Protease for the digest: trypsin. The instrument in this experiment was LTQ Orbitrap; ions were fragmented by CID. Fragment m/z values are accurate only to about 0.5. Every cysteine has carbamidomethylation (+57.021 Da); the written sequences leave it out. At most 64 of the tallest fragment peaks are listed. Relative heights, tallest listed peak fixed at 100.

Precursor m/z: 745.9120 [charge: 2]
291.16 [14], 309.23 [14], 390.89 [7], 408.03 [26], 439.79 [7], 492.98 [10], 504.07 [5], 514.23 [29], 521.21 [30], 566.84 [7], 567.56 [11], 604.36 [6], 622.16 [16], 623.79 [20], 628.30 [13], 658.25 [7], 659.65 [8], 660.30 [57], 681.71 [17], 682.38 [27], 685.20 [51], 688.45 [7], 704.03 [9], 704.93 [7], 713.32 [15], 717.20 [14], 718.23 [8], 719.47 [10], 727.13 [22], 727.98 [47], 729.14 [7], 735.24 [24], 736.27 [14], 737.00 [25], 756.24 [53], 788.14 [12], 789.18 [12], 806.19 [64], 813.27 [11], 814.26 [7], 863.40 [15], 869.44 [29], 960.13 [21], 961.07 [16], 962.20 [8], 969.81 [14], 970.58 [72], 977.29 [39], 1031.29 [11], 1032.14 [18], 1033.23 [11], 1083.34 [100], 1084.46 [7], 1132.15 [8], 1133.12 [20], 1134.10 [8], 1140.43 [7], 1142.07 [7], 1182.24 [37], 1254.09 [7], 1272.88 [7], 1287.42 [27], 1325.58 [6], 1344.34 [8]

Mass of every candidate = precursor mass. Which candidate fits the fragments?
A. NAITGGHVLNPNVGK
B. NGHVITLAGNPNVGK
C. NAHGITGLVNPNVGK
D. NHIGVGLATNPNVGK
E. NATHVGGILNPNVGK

B

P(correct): 99%
Peak identities: 291.16 is b3-H2O, 390.89 is b4-NH3, 408.03 is b4, 504.07 is b5-NH3, 514.23 is y5, 521.21 is b5, 604.36 is b6-H2O, 622.16 is b6, 628.30 is y6, 660.30 is y13²⁺, 685.20 is y7, 717.20 is b7-H2O, 735.24 is b7, 736.27 is b7 iso1, 737.00 is parent-H2O²⁺, 756.24 is y8, 788.14 is b8-H2O, 806.19 is b8, 863.40 is b9, 869.44 is y9, 970.58 is y10, 977.29 is b10, 1083.34 is y11, 1084.46 is y11 iso1, 1182.24 is y12, 1287.42 is b13, 1344.34 is b14